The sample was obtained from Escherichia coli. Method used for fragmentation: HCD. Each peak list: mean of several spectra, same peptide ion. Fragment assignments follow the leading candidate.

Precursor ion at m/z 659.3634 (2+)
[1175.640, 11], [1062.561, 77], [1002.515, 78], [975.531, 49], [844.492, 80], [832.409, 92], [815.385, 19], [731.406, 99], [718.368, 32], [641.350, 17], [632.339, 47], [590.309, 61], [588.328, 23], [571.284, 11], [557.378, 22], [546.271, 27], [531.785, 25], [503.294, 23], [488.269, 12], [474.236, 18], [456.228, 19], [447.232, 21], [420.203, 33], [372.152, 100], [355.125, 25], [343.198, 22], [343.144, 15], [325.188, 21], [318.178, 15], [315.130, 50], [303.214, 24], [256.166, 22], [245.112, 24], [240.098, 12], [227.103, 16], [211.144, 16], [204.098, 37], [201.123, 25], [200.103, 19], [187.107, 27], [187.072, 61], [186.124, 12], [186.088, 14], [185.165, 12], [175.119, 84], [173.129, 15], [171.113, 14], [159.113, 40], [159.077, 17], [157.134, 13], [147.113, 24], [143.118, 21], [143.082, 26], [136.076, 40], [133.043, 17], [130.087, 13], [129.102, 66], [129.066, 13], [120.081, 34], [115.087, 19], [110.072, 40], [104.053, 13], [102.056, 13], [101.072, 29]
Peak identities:
mz,ion
102.056,Imm-E
104.053,Imm-M
115.087,a2
143.082,b2
175.119,y1
256.166,b3
303.214,y2
325.188,b4-H2O
343.198,b4
456.228,b5-H2O
474.236,b5
488.269,y8 2+
503.294,y4
531.785,y9 2+
588.328,y10 2+
632.339,y5
731.406,y6
844.492,y7
975.531,y8
1062.561,y9
1175.640,y10
Top candidate: AALSMIVEAEKR
Estimated probability: 99%
Modifications: none | Chemical formula: C56H100N16O18S | Theoretical neutral mass: 1316.7122 Da | Matched intensity: 36% | Species: Escherichia coli | Residues the ladder does not order: A9-E10